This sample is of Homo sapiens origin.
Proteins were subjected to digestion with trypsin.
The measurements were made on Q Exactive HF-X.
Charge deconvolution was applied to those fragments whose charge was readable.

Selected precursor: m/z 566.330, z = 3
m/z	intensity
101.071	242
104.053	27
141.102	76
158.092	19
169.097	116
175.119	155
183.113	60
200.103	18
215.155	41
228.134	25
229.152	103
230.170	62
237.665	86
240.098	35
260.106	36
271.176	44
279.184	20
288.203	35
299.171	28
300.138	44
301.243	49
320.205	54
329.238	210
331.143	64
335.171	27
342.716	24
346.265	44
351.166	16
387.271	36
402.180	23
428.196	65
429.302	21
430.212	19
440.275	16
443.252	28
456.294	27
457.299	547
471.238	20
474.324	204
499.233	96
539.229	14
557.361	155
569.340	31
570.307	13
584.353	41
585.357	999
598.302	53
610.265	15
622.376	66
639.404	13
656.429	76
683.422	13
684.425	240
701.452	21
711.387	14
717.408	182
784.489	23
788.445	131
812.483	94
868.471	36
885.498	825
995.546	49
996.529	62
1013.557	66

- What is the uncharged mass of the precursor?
  1695.968 Da, the result of (m/z minus 1.00728) times 3.

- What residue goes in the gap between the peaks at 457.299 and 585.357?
  The separation is 128.058, consistent with glutamine (Q) at residue mass 128.059.

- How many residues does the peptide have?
  The peptide has 13 residues.

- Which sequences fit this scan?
  (tmt)-VQQVQPAMQAVIR
P(correct): 99%
Close rivals: -

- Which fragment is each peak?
  585.357 [b3], 885.498 [y8], 457.299 [b2], 101.071 [immonium Q], 684.425 [b4], 329.238 [b1], 717.408 [y6], 557.361 [a3], 175.119 [y1], 788.445 [y7], 169.097 [internal PA], 499.233 [internal PAMQA], 812.483 [b5], 656.429 [a4], 141.102 [internal PA-CO], 1013.557 [y9], 428.196 [internal QPAM], 331.143 [internal AMQ], 230.170 [whole tag], 996.529 [y9-NH3], 598.302 [internal PAMQAV], 301.243 [a1], 300.138 [internal PAM], 271.176 [y2-NH3], 387.271 [y3], 868.471 [y8-NH3], 260.106 [internal MQ], 288.203 [y2], 569.340 [y5-NH3], 299.171 [internal QAV], 443.252 [y8 2+], 104.053 [immonium M], 228.134 [internal QV], 402.180 [internal AMQA], 784.489 [a5], 429.302 [a2], 430.212 [internal MQAV], 158.092 [y1-NH3], 200.103 [internal QA], 440.275 [b2-NH3]

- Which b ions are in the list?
  b1, b2, b3, b4 and b5.

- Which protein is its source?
  Protein Niban 2 (NIBAN2, Q96TA1), residues 294 to 306.